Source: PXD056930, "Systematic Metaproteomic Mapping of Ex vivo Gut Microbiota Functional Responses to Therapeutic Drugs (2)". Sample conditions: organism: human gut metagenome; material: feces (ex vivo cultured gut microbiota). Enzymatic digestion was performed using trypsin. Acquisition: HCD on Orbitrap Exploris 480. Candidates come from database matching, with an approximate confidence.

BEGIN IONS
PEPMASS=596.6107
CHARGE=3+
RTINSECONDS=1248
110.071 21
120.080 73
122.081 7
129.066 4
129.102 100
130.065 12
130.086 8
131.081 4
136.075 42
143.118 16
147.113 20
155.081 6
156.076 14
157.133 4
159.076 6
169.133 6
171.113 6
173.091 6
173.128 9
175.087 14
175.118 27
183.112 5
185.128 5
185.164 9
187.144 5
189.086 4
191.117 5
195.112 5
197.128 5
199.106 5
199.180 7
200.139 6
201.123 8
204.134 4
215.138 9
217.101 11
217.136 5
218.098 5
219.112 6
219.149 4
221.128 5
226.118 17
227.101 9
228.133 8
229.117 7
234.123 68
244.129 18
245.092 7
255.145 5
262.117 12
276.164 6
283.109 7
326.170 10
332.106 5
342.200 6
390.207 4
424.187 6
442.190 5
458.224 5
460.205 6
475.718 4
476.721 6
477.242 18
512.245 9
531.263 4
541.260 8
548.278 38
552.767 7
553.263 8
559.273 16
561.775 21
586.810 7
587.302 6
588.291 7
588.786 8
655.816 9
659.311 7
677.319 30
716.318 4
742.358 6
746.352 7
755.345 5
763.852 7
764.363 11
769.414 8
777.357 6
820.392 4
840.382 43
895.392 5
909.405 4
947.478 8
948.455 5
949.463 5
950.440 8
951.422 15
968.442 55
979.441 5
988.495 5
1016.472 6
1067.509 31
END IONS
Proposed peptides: {"NFTDDKVQYEASNTR": "very high, 99%"}
PTMs: none; Formula: C75H114N22O29; Theoretical neutral mass: 1786.8122 Da; Precursor error: -1.1 ppm; Termini: one end was not made by the enzyme; Residues whose order the peaks leave open: N1-F2, T3-D4, D5-K6
Interpreted peaks: {"imm. F": 120.08, "int. AS-CO": 131.08, "imm. Y": 136.08, "int. AS": 159.08, "y1+": 175.12, "int. VQ-CO": 200.14, "int. VQ": 228.13, "a2+": 234.12, "int. DK": 244.13, "b2-NH3+": 245.09, "b2+": 262.12, "y2+": 276.16, "int. TDD": 332.11, "y3+": 390.21, "int. DDKV": 458.22, "int. TDDK": 460.21, "y8-H2O++": 475.72, "y4+": 477.24, "y5+": 548.28, "y11++": 655.82, "y6-H2O+": 659.31, "y6+": 677.32, "y13-NH3++": 755.35, "y13++": 763.85, "b7+": 820.39, "y7+": 840.38, "b8+": 948.46, "b8+ 13C": 949.46, "y8-H2O+": 950.44, "y8-NH3+": 951.42, "y8+": 968.44, "y9+": 1067.51}